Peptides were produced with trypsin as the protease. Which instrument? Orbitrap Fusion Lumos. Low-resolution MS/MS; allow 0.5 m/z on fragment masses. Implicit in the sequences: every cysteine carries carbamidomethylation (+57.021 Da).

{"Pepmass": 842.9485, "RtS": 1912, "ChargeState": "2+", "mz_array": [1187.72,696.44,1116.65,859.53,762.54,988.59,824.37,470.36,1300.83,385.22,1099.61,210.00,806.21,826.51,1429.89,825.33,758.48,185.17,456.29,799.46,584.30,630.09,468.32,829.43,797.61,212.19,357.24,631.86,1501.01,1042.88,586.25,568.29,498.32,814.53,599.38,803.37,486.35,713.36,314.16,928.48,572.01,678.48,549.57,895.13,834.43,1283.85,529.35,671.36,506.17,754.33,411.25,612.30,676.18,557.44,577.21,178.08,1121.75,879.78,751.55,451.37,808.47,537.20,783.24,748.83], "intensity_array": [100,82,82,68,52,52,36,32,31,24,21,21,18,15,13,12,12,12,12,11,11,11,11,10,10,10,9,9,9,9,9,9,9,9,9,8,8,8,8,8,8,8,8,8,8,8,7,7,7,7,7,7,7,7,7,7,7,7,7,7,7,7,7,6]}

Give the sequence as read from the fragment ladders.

With m/z 842.9485 and charge 2+, the precursor has a neutral mass of 1683.882 Da.

y ions: C-terminus first, starting mass water plus a proton (19.018):
y 470.36: +451.34 = an unread stretch
y 599.38: +129.02 = E
y 696.44: +97.06 = P
y 859.53: +163.09 = Y
y 988.59: +129.06 = E
y 1116.65: +128.06 = K/Q
y 1187.72: +71.07 = A
y 1300.83: +113.11 = L/I
y 1429.89: +129.06 = E
y 1501.01: +71.12 = A
Between the last y ion and the whole peptide (MH+): 183.88 = possibly A + L/I, or P + S (order not shown)

b ladder as read from the N-terminus, with a proton (1.007) as the base:
b2 185.17: +184.16 = possibly A + L/I, or P + S (order not shown)
b4 385.22: +200.05 = possibly A + E, or L/I + S, or T + V (order not shown)
b5 498.32: +113.10 = L/I
b 826.51: +328.19 = an unread stretch

The steps fix [gap 184.16]AELA(K/Q)EYPE[gap 451.34], where a mass stands for residues that they leave open. I and L are not distinguished.

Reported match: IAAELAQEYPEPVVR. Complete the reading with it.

- IA: calculated 184.121, observed 184.16
- PVVR: calculated 451.291, observed 451.34
Total: 1683.883 Da calculated, 1683.882 Da from the precursor.

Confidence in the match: 0.99
Ions assigned:
185.17 → b_2
357.24 → a_4
385.22 → b_4
470.36 → y_4
498.32 → b_5
599.38 → y_5
678.48 → y_6-H2O
696.44 → y_6
808.47 → b_8-H2O
826.51 → b_8
859.53 → y_7
988.59 → y_8
1099.61 → y_9-NH3
1116.65 → y_9
1187.72 → y_10
1283.85 → y_11-NH3
1300.83 → y_11
1429.89 → y_12
1501.01 → y_13